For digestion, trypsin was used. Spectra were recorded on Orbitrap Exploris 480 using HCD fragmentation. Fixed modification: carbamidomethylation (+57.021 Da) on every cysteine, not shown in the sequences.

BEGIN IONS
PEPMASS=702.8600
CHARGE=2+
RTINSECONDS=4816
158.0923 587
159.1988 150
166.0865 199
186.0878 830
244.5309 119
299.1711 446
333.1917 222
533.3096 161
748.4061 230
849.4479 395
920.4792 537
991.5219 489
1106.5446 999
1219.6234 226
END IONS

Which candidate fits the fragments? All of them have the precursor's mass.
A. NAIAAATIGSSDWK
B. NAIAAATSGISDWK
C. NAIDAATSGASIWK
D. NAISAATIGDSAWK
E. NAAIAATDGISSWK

C, sequence NAIDAATSGASIWK.

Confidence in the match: firm
Peaks accounted for: 333.1917 = y2 +WK, 533.3096 = y4 +SI, 748.4061 = y7 +SGA, 849.4479 = y8 +T, 920.4792 = y9 +A, 991.5219 = y10 +A, 1106.5446 = y11 +D, 1219.6234 = y12 +I, 186.0878 = b2 +NA, 299.1711 = b3 +I, 158.0923 = a2